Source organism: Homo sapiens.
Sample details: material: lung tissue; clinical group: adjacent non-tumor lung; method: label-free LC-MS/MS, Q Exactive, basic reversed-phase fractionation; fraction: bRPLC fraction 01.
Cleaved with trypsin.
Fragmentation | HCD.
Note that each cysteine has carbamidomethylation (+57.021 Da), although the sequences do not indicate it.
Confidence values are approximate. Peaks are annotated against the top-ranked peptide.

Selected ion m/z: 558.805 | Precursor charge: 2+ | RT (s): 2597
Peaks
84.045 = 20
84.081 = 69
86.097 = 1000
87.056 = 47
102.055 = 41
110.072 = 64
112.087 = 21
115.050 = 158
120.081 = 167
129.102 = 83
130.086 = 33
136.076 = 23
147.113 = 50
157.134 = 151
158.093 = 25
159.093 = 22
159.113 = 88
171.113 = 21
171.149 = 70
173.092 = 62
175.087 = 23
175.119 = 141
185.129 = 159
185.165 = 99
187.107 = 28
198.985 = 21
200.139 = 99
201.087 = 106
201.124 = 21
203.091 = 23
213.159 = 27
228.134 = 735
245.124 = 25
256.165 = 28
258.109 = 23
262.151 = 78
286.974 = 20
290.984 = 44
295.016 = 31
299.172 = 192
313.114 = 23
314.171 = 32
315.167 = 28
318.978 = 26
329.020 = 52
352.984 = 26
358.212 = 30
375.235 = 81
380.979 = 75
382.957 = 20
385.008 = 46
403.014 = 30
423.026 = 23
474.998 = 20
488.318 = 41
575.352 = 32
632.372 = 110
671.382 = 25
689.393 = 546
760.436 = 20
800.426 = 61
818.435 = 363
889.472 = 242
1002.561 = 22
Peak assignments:
ion	m/z
y1 +R	175.119
y2 +S	262.151
y3 +L	375.235
y4 +I	488.318
y5 +S	575.352
y6 +G	632.372
y7 +G	689.393
y8 +E	818.435
y9 +A	889.472
y10 +L	1002.561
b1 +[Carbamyl]-A	115.050
b2 +L	228.134
b3 +A	299.172
y1-NH3	158.093
y2-NH3	245.124
y3-NH3	358.212
y7-H2O	671.382
y8-H2O	800.426
a1	87.056
a2	200.139
internal LA-CO	157.134
internal AE-CO	173.092
internal LA	185.129
internal AE	201.087
internal SI	201.124
internal AEG	258.109
internal LAE	314.171
internal GGSI	315.167
E-H2O immonium	84.045
L/I immonium	86.097
E immonium	102.055
R-NH3 immonium	112.087
First choice: [Carbamyl]-ALAEGGSILSR
Confidence in the match: very high, 99%
Modifications: carbamylation on the N-terminus
Explained intensity: 77%
Bonds covered: 10 of 10
Order not shown by the fragments: none